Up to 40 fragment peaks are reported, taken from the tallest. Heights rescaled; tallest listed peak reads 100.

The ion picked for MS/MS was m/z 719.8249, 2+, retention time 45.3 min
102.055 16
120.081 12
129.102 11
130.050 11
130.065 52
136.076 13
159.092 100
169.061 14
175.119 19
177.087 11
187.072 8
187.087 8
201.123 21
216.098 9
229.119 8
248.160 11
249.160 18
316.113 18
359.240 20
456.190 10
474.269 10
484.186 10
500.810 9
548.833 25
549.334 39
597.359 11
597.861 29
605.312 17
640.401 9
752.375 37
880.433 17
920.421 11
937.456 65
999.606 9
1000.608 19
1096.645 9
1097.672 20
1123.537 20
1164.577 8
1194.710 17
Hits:
1. EGEWGQFMDALR, high, 99%
Backbone bonds with an ion: 9 of 11 | Protein match: RNA cytosine C(5)-methyltransferase NSUN2 (NSUN2, Q08J23) | Organism: Homo sapiens | Order not shown by the fragments: E1-G2, A10-L11
Assigned peaks:
ion	m/z
y1	175.119
y3	359.240
y4	474.269
y5	605.312
y6	752.375
y7	880.433
y8	937.456
y9	1123.537
b2	187.072
b3	316.113
y8-NH3	920.421
b2-H2O	169.061
b4-H2O	484.186
a1	102.055
immonium F	120.081
immonium W	159.092

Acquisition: organism=Homo sapiens. Sample conditions: run type: fraction series; strain: Hep3B; material: cells; health: hepatocellular carcinoma; method: Q Exactive, data-dependent LC-MS/MS; fraction: fraction 8. Fragmented by HCD.